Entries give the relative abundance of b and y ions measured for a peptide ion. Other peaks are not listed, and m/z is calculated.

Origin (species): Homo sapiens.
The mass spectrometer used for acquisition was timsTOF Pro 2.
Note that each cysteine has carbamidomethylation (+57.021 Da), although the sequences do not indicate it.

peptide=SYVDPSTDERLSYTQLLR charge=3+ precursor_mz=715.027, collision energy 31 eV
251.103	63 b2
350.171	65 b3
465.198	20 b4
639.862	20 y10++
839.942	22 y14++
897.455	61 y15++
946.989	100 y16++

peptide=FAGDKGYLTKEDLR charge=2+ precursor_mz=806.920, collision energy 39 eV
288.203	81 y2
391.161	53 b4
403.230	100 y3
519.256	15 b5
532.273	28 y4
576.278	69 b6
660.367	16 y5
739.341	53 b7
761.415	15 y6
852.425	15 b8
874.499	15 y7
1094.584	73 y9
1325.637	69 b12
1394.727	39 y12

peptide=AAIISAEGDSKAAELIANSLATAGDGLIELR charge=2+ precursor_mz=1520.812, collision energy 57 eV
288.203	81 y2
656.361	81 b7
700.435	92 y6
828.410	96 b9
872.484	58 y8
1044.568	38 y10
1500.802	100 y15

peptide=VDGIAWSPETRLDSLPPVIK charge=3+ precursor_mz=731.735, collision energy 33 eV
272.124	74 b3
642.325	19 b6
729.357	17 b7
732.925	45 y13++
904.999	100 y16++
961.541	60 y17++
990.052	41 y18++